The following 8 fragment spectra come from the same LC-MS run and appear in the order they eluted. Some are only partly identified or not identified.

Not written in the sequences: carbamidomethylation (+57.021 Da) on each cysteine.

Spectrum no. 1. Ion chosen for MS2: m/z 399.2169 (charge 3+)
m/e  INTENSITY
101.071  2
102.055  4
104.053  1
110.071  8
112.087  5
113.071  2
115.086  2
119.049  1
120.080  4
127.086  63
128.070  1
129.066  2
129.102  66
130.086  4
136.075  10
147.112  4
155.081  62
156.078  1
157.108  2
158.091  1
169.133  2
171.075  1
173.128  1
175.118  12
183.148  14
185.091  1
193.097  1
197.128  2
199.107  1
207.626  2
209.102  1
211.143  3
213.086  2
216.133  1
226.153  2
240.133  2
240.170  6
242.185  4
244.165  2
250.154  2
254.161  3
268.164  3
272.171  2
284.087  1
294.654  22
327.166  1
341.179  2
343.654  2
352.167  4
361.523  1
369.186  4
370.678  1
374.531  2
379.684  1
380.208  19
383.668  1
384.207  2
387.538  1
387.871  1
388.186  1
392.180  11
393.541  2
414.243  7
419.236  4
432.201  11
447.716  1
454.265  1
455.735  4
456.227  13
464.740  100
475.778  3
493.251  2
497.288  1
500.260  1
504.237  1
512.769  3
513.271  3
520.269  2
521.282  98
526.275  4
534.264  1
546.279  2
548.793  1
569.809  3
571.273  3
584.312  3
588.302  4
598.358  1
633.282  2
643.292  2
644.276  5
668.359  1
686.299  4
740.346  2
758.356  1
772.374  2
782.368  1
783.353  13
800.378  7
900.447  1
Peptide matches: {"GPIKPDRPCR": 0.99}
Annotated peaks: 175.118 y1; 432.201 y3; 588.302 y4; 294.654 y4++; 352.167 y5++; 800.378 y6; 464.740 y7++; 521.282 y8++; 569.809 y9++; 380.208 y9+++; 155.081 b2; 268.164 b3; 157.108 y1-H2O; 158.091 y1-NH3; 571.273 y4-NH3; 686.299 y5-NH3; 343.654 y5-NH3++; 782.368 y6-H2O; 783.353 y6-NH3; 392.180 y6-NH3++; 455.735 y7-H2O++; 456.227 y7-NH3++; 512.769 y8-NH3++; 250.154 b3-H2O; 127.086 a2; 240.170 a3; 393.541 parent-NH3+++; 183.148 PI-CO internal; 185.091 PD-CO internal; 211.143 PI internal; 213.086 PD internal; 226.153 KP internal; 242.185 IK internal; 254.161 RP internal; 341.179 KPD internal; 369.186 PDR internal; 454.265 IKPD internal; 112.087 imm(R-NH3); 513.271 y8-NH3++ M+1

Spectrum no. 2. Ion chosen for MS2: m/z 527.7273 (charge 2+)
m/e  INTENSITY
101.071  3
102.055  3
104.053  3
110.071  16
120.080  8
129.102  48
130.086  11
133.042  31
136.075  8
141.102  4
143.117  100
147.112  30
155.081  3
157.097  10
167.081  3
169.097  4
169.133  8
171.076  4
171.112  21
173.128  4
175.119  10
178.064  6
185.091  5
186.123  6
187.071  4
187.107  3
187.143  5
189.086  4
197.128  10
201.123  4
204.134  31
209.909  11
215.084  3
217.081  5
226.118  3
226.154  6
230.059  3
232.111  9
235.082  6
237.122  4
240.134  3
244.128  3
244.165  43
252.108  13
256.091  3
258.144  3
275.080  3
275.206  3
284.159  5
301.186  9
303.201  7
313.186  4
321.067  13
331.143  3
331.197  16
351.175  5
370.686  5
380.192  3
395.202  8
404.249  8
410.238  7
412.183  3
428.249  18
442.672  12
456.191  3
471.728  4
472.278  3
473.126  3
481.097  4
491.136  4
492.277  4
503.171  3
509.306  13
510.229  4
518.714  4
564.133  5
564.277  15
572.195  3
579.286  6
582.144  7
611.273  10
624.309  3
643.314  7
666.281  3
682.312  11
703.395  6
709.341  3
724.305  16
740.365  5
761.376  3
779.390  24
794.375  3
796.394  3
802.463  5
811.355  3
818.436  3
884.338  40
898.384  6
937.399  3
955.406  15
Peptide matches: {"GICCCTVGK": 0.99}
Annotated peaks: 147.112 y1; 204.134 y2; 303.201 y3; 404.249 y4; 564.277 y5; 724.305 y6; 884.338 y7; 442.672 y7++; 171.112 b2; 331.143 b3; 129.102 y1-H2O; 130.086 y1-NH3; 186.123 y2-H2O; 187.107 y2-NH3; 143.117 a2; 240.134 TVG-H2O internal; 258.144 TVG internal; 481.097 CCC internal; 582.144 CCCT internal; 133.042 imm(C(cam))

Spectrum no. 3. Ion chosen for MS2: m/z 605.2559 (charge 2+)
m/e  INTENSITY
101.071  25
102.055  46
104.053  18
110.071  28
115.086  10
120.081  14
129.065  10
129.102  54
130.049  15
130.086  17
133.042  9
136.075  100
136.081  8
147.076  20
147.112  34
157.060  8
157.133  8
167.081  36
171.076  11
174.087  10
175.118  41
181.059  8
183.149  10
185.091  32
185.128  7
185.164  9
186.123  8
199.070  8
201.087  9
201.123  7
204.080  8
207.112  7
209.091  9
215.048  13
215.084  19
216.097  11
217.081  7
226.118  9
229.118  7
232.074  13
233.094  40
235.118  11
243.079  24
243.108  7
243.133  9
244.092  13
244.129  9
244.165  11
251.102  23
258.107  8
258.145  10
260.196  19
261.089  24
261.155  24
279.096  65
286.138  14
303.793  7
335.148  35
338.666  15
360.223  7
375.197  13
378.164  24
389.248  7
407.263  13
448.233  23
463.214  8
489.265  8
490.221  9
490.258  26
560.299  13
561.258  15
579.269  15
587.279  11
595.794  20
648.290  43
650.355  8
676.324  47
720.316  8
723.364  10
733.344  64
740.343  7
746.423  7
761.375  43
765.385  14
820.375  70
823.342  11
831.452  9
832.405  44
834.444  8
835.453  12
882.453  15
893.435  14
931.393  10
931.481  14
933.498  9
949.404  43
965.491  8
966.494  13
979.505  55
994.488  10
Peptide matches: {"EMESGPMICR": 0.99}
Annotated peaks: 175.118 y1; 335.148 y2; 448.233 y3; 579.269 y4; 676.324 y5; 338.666 y5++; 733.344 y6; 820.375 y7; 261.089 b2; 561.258 y4-H2O; 243.079 b2-H2O; 102.055 a1; 233.094 a2; 104.053 imm(M); 133.042 imm(C(cam))

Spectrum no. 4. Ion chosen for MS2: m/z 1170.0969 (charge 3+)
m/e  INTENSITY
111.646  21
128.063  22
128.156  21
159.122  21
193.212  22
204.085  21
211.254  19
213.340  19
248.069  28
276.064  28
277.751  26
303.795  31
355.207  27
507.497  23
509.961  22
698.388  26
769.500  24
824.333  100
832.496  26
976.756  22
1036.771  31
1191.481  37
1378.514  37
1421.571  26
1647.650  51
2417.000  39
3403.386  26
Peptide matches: {"DCDTTCSGSGCDLSCANPETESCDQVCSHAK": 0.60}
Annotated peaks: 355.207 y3; 1191.481 y10; 1421.571 y12; 1647.650 y14; 824.333 y14++; 1378.514 y25++; 276.064 b2; 248.069 a2

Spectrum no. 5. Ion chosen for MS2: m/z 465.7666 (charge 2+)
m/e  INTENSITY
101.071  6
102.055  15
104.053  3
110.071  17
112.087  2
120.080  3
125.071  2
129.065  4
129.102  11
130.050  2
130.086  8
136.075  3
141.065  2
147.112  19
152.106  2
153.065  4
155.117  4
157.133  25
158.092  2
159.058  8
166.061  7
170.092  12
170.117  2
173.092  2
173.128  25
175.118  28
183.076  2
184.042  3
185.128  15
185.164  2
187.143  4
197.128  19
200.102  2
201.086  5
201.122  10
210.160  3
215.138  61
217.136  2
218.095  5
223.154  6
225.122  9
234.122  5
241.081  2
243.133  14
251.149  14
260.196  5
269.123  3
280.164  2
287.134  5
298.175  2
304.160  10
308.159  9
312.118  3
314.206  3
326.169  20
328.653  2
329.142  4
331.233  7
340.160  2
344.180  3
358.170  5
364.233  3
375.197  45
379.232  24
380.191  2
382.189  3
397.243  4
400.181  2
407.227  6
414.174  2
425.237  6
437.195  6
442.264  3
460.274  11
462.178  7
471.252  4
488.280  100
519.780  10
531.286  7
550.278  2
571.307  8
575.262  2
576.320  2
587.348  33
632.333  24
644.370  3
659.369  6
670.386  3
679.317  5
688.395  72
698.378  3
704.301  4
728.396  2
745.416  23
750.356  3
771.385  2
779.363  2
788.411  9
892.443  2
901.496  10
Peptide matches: {"ELTVLAER": 0.99}
Annotated peaks: 175.118 y1; 304.160 y2; 375.197 y3; 488.280 y4; 587.348 y5; 688.395 y6; 243.133 b2; 344.180 b3; 158.092 y1-NH3; 287.134 y2-NH3; 358.170 y3-NH3; 471.252 y4-NH3; 670.386 y6-H2O; 225.122 b2-H2O; 326.169 b3-H2O; 425.237 b4-H2O; 102.055 a1; 215.138 a2; 157.133 LA-CO internal; 173.092 AE-CO internal; 173.128 TV-CO internal; 183.076 AE-H2O internal; 185.128 LA internal; 201.086 AE internal; 201.122 TV internal; 314.206 LTV internal; 112.087 imm(R-NH3)
Further peaks fit a co-eluting peptide: NMIHIEAQEAIK [z=3] - 147.112 y1; 260.196 y2; 331.233 y3; 460.274 y4; 659.369 y6; 788.411 y7; 901.496 y8

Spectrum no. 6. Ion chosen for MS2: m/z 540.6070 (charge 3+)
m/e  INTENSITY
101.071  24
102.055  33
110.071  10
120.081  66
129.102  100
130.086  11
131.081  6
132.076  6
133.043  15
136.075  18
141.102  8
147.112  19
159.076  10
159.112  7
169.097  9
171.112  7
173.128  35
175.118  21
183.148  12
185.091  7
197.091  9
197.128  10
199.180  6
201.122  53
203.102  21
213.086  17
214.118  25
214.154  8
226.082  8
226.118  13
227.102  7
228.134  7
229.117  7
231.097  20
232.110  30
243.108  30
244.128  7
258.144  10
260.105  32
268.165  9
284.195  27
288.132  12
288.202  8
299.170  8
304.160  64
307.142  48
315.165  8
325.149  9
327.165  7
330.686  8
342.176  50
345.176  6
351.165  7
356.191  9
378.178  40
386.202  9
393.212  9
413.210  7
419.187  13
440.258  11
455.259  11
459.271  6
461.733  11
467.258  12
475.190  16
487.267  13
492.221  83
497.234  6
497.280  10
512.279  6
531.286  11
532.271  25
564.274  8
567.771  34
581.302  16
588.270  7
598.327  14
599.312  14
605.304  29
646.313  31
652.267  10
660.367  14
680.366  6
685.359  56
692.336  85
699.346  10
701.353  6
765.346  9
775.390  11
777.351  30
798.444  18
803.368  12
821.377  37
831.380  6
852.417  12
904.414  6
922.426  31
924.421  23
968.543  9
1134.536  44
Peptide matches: {"VNQIGSVTESINACK": 0.99}
Annotated peaks: 147.112 y1; 307.142 y2; 378.178 y3; 492.221 y4; 605.304 y5; 692.336 y6; 821.377 y7; 922.426 y8; 214.118 b2; 342.176 b3; 455.259 b4; 512.279 b5; 599.312 b6; 129.102 y1-H2O; 130.086 y1-NH3; 475.190 y4-NH3; 803.368 y7-H2O; 904.414 y8-H2O; 197.091 b2-NH3; 325.149 b3-NH3; 581.302 b6-H2O; 680.366 b7-H2O; 226.118 GSV-H2O internal; 244.128 GSV internal; 258.144 IGS internal; 299.170 QIG internal; 315.165 SIN internal; 345.176 GSVT internal; 356.191 NQI internal; 386.202 QIGS internal; 413.210 NQIG internal; 101.071 imm(Q); 102.055 imm(E); 133.043 imm(C(cam))

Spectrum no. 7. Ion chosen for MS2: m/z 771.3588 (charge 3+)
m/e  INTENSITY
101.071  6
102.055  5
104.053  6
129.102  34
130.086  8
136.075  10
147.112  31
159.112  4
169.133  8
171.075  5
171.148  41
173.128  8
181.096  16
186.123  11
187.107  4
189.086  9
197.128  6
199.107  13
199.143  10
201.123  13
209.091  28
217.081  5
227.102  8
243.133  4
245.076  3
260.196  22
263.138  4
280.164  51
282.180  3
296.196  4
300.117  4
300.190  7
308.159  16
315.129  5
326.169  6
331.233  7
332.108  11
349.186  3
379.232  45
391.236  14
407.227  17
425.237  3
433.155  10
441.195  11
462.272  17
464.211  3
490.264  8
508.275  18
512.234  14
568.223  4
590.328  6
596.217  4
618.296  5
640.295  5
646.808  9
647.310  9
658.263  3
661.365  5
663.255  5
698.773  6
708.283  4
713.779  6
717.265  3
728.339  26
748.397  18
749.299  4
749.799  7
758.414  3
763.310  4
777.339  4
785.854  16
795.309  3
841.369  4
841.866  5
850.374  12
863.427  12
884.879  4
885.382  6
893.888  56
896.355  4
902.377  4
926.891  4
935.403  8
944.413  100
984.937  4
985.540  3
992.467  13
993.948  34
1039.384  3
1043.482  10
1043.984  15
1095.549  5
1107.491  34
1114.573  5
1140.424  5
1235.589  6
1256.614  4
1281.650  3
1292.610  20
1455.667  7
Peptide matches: {"EPVVTSEDYGKDEDSAQAMLK": 0.99}
Annotated peaks: 147.112 y1; 260.196 y2; 391.236 y3; 462.272 y4; 590.328 y5; 661.365 y6; 748.397 y7; 863.427 y8; 992.467 y9; 1107.491 y10; 1235.589 y11; 618.296 y11++; 1292.610 y12; 646.808 y12++; 1455.667 y13; 728.339 y13++; 785.854 y14++; 850.374 y15++; 893.888 y16++; 944.413 y17++; 993.948 y18++; 1043.482 y19++; 227.102 b2; 326.169 b3; 425.237 b4; 129.102 y1-H2O; 130.086 y1-NH3; 777.339 y14-NH3++; 841.369 y15-H2O++; 841.866 y15-NH3++; 884.879 y16-H2O++; 885.382 y16-NH3++; 935.403 y17-H2O++; 984.937 y18-H2O++; 209.091 b2-H2O; 308.159 b3-H2O; 407.227 b4-H2O; 508.275 b5-H2O; 102.055 a1; 199.107 a2; 169.133 PV-CO internal; 171.075 TS-H2O internal; 171.148 VV-CO internal; 173.128 VT-CO internal; 186.123 GK internal; 189.086 TS internal; 197.128 PV internal; 199.143 VV internal; 201.123 VT internal; 217.081 SE internal; 245.076 ED internal; 282.180 VVT-H2O internal; 296.196 PVV internal; 300.190 VVT internal; 332.108 SED internal; 349.186 YGK internal; 433.155 TSED internal; 464.211 DYGK internal; 101.071 imm(Q); 104.053 imm(M); 136.075 imm(Y); 647.310 y12++ M+1; 1043.984 y19++ M+1

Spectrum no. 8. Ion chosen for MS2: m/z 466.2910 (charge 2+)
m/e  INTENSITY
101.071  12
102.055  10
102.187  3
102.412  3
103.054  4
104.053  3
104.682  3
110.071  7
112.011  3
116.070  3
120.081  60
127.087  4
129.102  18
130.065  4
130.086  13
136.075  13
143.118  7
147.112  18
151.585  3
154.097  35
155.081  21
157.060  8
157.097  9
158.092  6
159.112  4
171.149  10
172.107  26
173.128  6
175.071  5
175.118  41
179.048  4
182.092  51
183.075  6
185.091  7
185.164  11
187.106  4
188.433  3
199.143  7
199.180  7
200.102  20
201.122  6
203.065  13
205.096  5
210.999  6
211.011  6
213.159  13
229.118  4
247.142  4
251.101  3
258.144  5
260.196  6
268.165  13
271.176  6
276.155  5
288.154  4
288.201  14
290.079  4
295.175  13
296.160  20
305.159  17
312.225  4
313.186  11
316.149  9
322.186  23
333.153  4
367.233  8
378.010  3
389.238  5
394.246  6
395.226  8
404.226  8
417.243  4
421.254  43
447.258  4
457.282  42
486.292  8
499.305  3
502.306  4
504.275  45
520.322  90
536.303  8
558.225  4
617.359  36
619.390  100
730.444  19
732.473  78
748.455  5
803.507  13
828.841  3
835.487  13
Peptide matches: {"QAIVVVFR": 0.99}
Annotated peaks: 175.118 y1; 322.186 y2; 421.254 y3; 520.322 y4; 619.390 y5; 732.473 y6; 803.507 y7; 200.102 b2; 313.186 b3; 158.092 y1-NH3; 305.159 y2-NH3; 404.226 y3-NH3; 182.092 b2-H2O; 183.075 b2-NH3; 295.175 b3-H2O; 296.160 b3-NH3; 394.246 b4-H2O; 395.226 b4-NH3; 101.071 a1; 172.107 a2; 457.282 parent-H2O++; 171.149 VV-CO internal; 185.164 IV-CO internal; 199.143 VV internal; 213.159 IV internal; 247.142 VF internal; 312.225 IVV internal; 120.081 imm(F)

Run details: The biological material was derived from Actinia fragacea. Sample details: extract: SDT buffer protein extract, trypsin digest. Proteins were subjected to digestion with trypsin. The instrument in this experiment was Q Exactive HF.